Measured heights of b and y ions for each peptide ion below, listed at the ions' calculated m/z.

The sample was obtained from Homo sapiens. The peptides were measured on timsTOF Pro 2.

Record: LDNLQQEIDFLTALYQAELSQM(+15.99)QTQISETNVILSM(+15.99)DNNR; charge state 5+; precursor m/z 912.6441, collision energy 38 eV
> 343.161=89 = b3
> 489.737=60 = y8^2
> 665.267=40 = y5
> 841.405=56 = b7
> 865.383=14 = y7
> 989.979=100 = y17^2
> 1069.516=52 = b9
> 1191.579=55 = y10
> 1329.668=83 = b11

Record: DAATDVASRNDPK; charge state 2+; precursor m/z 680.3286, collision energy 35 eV
> 244.166=74 = y2
> 258.108=100 = b3
> 359.156=40 = b4
> 473.235=52 = y4
> 474.183=46 = b5
> 629.337=68 = y5
> 644.289=44 = b7
> 716.369=41 = y6
> 787.406=45 = y7
> 886.474=44 = y8
> 887.422=38 = b9
> 1001.465=9 = b10
> 1001.501=38 = y9
> 1102.549=20 = y10
> 1116.492=80 = b11

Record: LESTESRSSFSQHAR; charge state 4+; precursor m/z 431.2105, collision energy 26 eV
> 246.156=58 = y2
> 383.215=66 = y3
> 402.198=42 = b7^2
> 511.274=82 = y4
> 538.273=48 = y9^2
> 560.256=41 = b5
> 581.789=71 = y10^2
> 598.306=45 = y5
> 646.311=100 = y11^2
> 670.310=17 = b12^2
> 696.834=80 = y12^2
> 740.350=70 = y13^2
> 745.374=27 = y6
> 832.406=37 = y7
> 919.438=40 = y8

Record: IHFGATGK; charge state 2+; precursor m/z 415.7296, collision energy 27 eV
> 251.150=17 = b2
> 305.182=42 = y3
> 376.219=12 = y4
> 398.219=45 = b3
> 433.241=45 = y5
> 455.240=30 = b4
> 526.277=15 = b5
> 580.309=100 = y6
> 627.325=30 = b6
> 684.346=31 = b7
> 717.368=36 = y7

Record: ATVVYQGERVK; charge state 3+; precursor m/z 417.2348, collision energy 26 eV
> 246.181=7 = y2
> 402.282=12 = y3
> 440.238=16 = y7^2
> 489.772=69 = y8^2
> 531.325=14 = y4
> 539.306=43 = y9^2
> 588.346=100 = y5
> 589.830=31 = y10^2
> 716.405=91 = y6
> 879.468=84 = y7
> 978.537=30 = y8
> 1077.605=36 = y9

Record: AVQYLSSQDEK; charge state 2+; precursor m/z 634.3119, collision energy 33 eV
> 276.155=10 = y2
> 299.171=57 = b3
> 391.182=54 = y3
> 462.235=100 = b4
> 519.241=30 = y4
> 575.319=22 = b5
> 606.273=30 = y5
> 662.351=33 = b6
> 693.305=76 = y6
> 806.389=96 = y7
> 969.452=86 = y8
> 1097.511=38 = y9
> 1121.511=22 = b10

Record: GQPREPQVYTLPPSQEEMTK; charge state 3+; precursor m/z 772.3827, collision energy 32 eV
> 397.201=46 = b7^2
> 439.241=10 = b4
> 446.735=41 = b8^2
> 508.244=25 = y4
> 523.745=87 = y9^2
> 528.267=25 = b9^2
> 568.284=31 = b5
> 578.791=34 = b10^2
> 580.287=34 = y10^2
> 630.811=20 = y11^2
> 635.333=37 = b11^2
> 665.337=25 = b6
> 683.859=26 = b12^2
> 712.342=5 = y12^2
> 775.902=24 = b14^2
> 793.395=22 = b7
> 852.377=23 = y7
> 892.464=29 = b8
> 949.430=39 = y8
> 968.974=31 = b17^2
> 1046.482=100 = y9
> 1055.527=22 = b9
> 1156.575=27 = b10
> 1159.566=25 = y10
> 1260.614=17 = y11
> 1269.659=11 = b11

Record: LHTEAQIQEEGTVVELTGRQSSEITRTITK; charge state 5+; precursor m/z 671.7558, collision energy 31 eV
> 397.214=56 = b7^2
> 481.241=54 = b4
> 552.278=51 = b5
> 590.286=74 = b10^2
> 669.320=52 = b12^2
> 680.336=100 = b6
> 719.441=47 = y6
> 738.910=84 = y13^2
> 789.434=60 = y14^2
> 793.420=88 = b7
> 910.497=54 = y16^2
> 960.031=69 = y17^2
> 1009.566=58 = y18^2
> 1088.600=42 = y20^2
> 1217.643=64 = y22^2

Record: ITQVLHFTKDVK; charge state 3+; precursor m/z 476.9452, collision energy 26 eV
> 246.181=32 = y2
> 343.198=20 = b3
> 361.208=43 = y3
> 437.743=66 = y7^2
> 442.266=46 = b4
> 489.303=25 = y4
> 494.285=88 = y8^2
> 543.819=74 = y9^2
> 555.350=73 = b5
> 590.351=53 = y5
> 592.327=43 = b10^2
> 607.848=68 = y10^2
> 658.372=100 = y11^2
> 692.409=48 = b6
> 737.419=79 = y6
> 839.477=11 = b7
> 874.478=71 = y7
> 940.525=51 = b8
> 987.562=58 = y8
> 1086.631=56 = y9

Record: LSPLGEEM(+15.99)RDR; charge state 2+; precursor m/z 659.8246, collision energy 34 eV
> 298.176=43 = b3
> 411.260=64 = b4
> 446.247=76 = y3
> 468.282=70 = b5
> 593.282=48 = y4
> 597.324=52 = b6
> 722.325=59 = y5
> 726.367=64 = b7
> 873.402=11 = b8
> 908.389=25 = y7
> 1021.473=40 = y8
> 1118.526=30 = y9
> 1144.530=100 = b10

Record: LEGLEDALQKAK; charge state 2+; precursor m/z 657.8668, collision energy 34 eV
> 346.245=28 = y3
> 413.239=24 = b4
> 474.303=28 = y4
> 542.282=17 = b5
> 587.388=32 = y5
> 657.309=17 = b6
> 658.425=57 = y6
> 773.452=28 = y7
> 841.430=13 = b8
> 902.494=65 = y8
> 969.489=21 = b9
> 1015.578=6 = y9
> 1072.600=100 = y10
> 1201.642=12 = y11

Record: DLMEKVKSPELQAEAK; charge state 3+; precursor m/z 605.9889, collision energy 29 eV
> 418.230=62 = y4
> 443.237=95 = y8^2
> 466.250=49 = b8^2
> 486.753=64 = y9^2
> 489.201=25 = b4
> 546.288=48 = y5
> 579.297=71 = b10^2
> 659.372=100 = y6
> 664.383=78 = y12^2
> 699.869=82 = b12^2
> 716.365=24 = b6
> 728.904=58 = y13^2
> 788.415=22 = y7
> 794.424=66 = y14^2
> 799.908=59 = b14^2
> 885.468=11 = y8
> 972.500=46 = y9

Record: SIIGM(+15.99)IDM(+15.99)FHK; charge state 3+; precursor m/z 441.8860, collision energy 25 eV
> 284.172=31 = y2
> 477.215=51 = y7^2
> 505.725=71 = y8^2
> 562.267=100 = y9^2
> 578.276=47 = y4
> 618.809=53 = y10^2
> 693.302=35 = y5
> 806.387=37 = y6
> 1010.443=7 = y8